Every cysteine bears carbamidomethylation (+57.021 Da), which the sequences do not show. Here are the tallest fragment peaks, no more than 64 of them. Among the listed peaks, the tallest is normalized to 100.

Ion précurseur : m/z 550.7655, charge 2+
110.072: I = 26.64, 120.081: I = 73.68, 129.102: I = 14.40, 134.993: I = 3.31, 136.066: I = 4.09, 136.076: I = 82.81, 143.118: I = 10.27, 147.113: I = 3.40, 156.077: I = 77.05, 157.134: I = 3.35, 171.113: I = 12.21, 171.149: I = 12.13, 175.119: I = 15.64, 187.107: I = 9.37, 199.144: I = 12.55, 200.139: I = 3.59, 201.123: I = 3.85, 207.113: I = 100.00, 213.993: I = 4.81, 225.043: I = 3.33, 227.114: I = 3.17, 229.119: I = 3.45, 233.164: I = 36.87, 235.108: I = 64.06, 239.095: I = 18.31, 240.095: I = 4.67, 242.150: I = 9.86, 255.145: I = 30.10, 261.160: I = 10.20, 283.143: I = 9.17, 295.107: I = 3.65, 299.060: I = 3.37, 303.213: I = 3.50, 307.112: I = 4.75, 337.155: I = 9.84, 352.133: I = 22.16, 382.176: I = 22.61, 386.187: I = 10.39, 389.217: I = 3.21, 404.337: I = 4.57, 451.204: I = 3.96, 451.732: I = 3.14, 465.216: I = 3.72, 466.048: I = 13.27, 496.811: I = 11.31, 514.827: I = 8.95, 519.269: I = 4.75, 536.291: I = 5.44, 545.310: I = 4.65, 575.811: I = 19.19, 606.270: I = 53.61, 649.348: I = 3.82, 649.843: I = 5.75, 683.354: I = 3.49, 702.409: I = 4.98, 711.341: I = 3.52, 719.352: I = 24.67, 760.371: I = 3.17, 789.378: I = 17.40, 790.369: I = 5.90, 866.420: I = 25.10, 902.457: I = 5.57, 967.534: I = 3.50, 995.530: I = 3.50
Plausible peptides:
- AYFLGYMVH | near certain
Modifications: none
Chemical formula: C54H73N11O12S
Calculated monoisotopic mass: 1099.5161 Da
Share of listed intensity explained: 69%
Bond coverage: 6 of 8
Neutral mass: 1099.516 Da
Fragment assignments: {"y1": 156.077, "y2": 255.145, "y3": 386.187, "y5": 606.270, "y6": 719.352, "y7": 866.420, "b2": 235.108, "b3": 382.176, "a2": 207.113, "int LG-CO": 143.118, "int LG": 171.113, "int FL-CO": 233.164, "int FL": 261.160, "int GYM": 352.133, "int GYMV": 451.204, "int LGYM": 465.216, "H immonium": 110.072, "F immonium": 120.081, "Y immonium": 136.076}

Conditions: The sample under study is from Homo sapiens. Spectra were acquired by HCD fragmentation.